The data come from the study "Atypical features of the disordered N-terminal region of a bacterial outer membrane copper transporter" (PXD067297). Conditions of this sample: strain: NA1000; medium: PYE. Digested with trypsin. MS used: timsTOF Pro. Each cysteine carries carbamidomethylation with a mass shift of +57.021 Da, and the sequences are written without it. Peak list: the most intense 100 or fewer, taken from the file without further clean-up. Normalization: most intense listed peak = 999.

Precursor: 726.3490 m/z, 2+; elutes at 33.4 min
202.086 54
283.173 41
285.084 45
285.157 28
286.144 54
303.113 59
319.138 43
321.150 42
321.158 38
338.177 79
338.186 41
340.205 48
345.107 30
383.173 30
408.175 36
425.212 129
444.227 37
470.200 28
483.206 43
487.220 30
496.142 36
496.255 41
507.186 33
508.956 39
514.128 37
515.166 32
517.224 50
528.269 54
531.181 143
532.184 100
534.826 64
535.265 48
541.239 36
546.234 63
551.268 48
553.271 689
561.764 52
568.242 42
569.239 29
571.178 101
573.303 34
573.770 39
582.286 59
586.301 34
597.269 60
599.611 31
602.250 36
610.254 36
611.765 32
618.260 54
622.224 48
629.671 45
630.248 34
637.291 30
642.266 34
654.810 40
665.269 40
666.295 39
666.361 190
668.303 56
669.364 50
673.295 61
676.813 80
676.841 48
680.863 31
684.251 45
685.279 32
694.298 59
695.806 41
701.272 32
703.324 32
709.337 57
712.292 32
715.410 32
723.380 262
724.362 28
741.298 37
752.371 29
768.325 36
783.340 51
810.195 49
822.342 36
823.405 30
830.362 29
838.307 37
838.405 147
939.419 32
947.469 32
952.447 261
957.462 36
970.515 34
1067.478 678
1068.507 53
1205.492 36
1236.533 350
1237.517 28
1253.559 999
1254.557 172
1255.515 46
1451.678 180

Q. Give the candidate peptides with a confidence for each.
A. {"VVWDNDGLGASYR": "99%"}

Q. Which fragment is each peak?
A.
321.158 → y2-NH3
338.186 → y2
345.107 → int(DND)
425.212 → y3
496.255 → y4
531.181 → int(WDND)
532.184 → int(WDND) isotope
535.265 → y5-H2O
553.271 → y5
597.269 → b5-NH3
666.361 → y6
668.303 → y12-NH3²⁺
676.813 → y12²⁺
712.292 → b6-NH3
723.380 → y7
768.325 → b7-H2O
838.405 → y8
939.419 → b9-NH3
952.447 → y9
1067.478 → y10
1236.533 → y11-NH3
1253.559 → y11
1254.557 → y11 isotope